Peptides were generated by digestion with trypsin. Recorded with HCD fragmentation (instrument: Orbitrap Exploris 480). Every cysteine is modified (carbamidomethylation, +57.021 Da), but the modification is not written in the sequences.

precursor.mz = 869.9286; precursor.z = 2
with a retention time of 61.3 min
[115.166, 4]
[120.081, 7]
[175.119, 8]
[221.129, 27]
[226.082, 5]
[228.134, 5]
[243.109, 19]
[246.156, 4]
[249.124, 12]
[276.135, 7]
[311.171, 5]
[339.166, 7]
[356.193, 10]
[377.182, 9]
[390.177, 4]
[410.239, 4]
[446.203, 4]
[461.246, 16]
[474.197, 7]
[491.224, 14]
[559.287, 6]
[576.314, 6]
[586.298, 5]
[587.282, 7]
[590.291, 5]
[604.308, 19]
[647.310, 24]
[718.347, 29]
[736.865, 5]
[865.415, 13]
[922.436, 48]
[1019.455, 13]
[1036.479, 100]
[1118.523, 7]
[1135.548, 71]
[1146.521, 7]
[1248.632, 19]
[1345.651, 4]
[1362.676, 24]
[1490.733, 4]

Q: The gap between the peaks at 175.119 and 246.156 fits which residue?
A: Measured gap 71.037 versus residue mass 71.037: a match to alanine (A).

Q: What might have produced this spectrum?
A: TFQNLVNGFAGESQAR 0.99

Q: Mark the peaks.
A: {"1036.479": "y10+", "1135.548": "y11+", "922.436": "y9+", "718.347": "y7+", "221.129": "a2+", "647.310": "y6+", "1362.676": "y13+", "604.308": "b5+", "243.109": "int. QN", "1248.632": "y12+", "461.246": "y4+", "491.224": "b4+", "865.415": "y8+", "1019.455": "y10-NH3+", "249.124": "b2+", "356.193": "int. QNL", "377.182": "b3+", "175.119": "y1+", "474.197": "b4-NH3+", "276.135": "int. FQ", "1118.523": "y11-NH3+", "587.282": "b5-NH3+", "120.081": "imm F", "576.314": "a5+", "586.298": "b5-H2O+", "736.865": "y14-H2O++", "228.134": "int. NL", "590.291": "y5+", "390.177": "int. FQN", "1345.651": "y13-NH3+", "1490.733": "y14+", "246.156": "y2+"}

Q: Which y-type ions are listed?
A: y1, y2, y4, y5, y6, y7, y8, y9, y10, y11, y12, y13 and y14.

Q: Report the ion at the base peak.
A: At m/z 1036.479 the ion is y10+, which denotes the last 10 residues (NGFAGESQAR), charge 1+.